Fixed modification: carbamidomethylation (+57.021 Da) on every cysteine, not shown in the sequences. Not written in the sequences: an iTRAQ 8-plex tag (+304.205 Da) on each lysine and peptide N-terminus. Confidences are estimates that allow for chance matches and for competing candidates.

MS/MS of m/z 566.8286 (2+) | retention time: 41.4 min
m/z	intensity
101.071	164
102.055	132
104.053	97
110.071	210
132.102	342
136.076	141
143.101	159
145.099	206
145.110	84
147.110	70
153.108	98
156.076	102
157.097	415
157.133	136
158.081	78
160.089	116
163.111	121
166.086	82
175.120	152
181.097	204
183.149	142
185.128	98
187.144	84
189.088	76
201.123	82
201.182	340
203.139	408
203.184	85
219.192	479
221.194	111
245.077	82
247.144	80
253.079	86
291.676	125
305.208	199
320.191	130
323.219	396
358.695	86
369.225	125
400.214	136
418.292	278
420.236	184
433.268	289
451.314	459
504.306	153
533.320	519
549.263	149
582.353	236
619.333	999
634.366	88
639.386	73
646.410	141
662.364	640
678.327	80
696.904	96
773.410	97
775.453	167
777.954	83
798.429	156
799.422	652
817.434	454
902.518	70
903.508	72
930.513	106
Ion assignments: y1 +L 132.102, y2 +A 203.139, b1 +Q 433.268, b2 +A 504.306, b3 +D 619.333, b5 +PT 817.434, b6 +L 930.513, y2-H2O 185.128, b5-H2O 799.422, a6 902.518, imm Q 101.071
Assignment: QADPTLAL
Estimated confidence: 0.98
Other candidates: none in contention
Formula: C43[13C]7H85N12[15N]O16 | Calculated mass: 1131.6442 Da | Explained intensity: 29% | Cleavages seen: 6 of 7 | Observed mass: 1131.643 Da | Cleavage: one end was not made by the enzyme

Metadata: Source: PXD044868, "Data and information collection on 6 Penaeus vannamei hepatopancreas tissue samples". Species of origin: Penaeus vannamei. The peptides come from proteins digested with trypsin. Acquired on Q Exactive HF.